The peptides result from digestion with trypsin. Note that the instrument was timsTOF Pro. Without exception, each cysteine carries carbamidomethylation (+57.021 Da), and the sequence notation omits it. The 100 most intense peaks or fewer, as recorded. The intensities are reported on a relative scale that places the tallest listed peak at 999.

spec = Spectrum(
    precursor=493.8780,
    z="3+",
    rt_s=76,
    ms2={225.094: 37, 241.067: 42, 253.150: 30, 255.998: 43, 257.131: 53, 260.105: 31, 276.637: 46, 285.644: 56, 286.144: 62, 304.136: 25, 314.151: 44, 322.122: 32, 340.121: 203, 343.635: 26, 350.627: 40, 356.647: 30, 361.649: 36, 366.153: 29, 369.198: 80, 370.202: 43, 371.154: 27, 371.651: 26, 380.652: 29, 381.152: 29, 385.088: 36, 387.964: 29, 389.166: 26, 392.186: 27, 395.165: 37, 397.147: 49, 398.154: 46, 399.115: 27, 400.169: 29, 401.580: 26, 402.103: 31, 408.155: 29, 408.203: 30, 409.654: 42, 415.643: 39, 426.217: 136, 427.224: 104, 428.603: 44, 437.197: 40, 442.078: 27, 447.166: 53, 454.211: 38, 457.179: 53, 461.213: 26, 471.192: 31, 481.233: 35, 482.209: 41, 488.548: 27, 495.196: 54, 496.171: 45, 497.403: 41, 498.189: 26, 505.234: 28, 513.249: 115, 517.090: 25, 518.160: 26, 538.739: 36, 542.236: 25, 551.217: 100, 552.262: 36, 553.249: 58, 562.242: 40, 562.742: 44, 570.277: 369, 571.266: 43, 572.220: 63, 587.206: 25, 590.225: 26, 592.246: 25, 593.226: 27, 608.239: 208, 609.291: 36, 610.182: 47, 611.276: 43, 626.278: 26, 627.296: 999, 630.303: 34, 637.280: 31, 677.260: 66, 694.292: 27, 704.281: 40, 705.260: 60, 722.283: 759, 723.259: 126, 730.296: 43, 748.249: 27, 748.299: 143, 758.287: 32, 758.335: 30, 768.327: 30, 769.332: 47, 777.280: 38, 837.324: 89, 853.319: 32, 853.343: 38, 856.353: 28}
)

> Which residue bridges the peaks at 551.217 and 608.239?
A residue mass of 57.021, that of glycine (G), matches the observed gap of 57.022.

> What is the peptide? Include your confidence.
SHDGPGGNMGGSGGHR (confident)

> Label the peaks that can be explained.
y3 (369.20) | y4 (426.22) | y5 (513.25) | y5(2+) (257.13) | y6 (570.28) | y6(2+) (285.64) | y7 (627.30) | y7(2+) (314.15) | y8 (758.34) | y12(2+) (542.24) | b2 (225.09) | b3 (340.12) | b4 (397.15) | b6 (551.22) | b7 (608.24) | b8 (722.28) | b8(2+) (361.65) | b9 (853.32) | y6-18 (552.26) | y6-17 (553.25) | y6-18(2+) (276.64) | y7-18 (609.29) | y8-17(2+) (371.15) | y13-17(2+) (562.24) | b7-18 (590.23) | b8-18 (704.28) | b8-17 (705.26) | b10-17(2+) (447.17) | a8 (694.29) | y3 M+1 (370.20) | y13-17(2+) M+1 (562.74)